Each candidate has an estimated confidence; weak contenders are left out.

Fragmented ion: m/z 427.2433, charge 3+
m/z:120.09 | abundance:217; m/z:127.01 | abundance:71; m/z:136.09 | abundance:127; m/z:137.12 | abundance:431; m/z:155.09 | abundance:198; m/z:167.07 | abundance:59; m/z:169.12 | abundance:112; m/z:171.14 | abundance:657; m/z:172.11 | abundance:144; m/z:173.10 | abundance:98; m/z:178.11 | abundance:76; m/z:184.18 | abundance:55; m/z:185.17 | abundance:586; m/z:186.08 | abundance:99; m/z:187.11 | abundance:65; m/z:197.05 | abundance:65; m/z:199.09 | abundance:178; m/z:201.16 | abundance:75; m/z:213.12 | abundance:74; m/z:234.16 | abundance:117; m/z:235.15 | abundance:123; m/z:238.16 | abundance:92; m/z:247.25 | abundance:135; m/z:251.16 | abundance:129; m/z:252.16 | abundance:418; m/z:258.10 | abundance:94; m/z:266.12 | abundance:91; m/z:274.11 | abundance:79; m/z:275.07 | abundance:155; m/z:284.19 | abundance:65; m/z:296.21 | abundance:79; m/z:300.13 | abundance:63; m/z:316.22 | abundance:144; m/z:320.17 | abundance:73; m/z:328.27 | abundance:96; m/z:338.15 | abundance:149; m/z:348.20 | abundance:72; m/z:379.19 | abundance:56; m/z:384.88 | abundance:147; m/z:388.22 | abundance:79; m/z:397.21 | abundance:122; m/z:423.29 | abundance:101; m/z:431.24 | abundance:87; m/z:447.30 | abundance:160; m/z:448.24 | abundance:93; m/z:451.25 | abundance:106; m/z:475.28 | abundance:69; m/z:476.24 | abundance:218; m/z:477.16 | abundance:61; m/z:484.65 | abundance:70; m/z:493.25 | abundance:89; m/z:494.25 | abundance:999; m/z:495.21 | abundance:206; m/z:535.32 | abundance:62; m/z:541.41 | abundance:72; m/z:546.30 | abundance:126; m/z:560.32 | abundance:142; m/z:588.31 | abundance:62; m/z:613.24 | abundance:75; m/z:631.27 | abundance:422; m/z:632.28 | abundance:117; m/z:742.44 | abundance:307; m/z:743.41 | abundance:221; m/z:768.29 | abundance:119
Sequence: VVLSLHHPPDR(+10), 99%
Modifications: a heavy SILAC label on R11
Elemental formula: C51[13C]6H92N14[15N]4O15
Calculated mass: 1278.7072 Da
Precursor neutral mass: 1278.708 Da
Stretches of unproven order: S4-L5
Peaks accounted for:
ion	m/z
y1-H2O	167.07
a2	171.14
y1	185.17
b2	199.09
a3	284.19
y2	300.13
y5²⁺ or b6-H2O²⁺	316.22
y3-H2O	379.19
y6²⁺ or b7-H2O²⁺	384.88
y3	397.21
y8²⁺	484.65
y4	494.25
y4 M+1	495.21
y9²⁺	541.41
y5-H2O	613.24
y5	631.27
y5 M+1	632.28
y6	768.29

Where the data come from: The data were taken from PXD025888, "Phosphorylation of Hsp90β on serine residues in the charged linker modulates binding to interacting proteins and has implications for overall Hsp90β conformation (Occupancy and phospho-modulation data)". This sample is of Homo sapiens origin. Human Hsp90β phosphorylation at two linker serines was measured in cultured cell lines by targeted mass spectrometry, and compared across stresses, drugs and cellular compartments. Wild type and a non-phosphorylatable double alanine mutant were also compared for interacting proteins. Note that the instrument was Orbitrap Fusion. The fragment scans are low resolution (about ±0.5 m/z).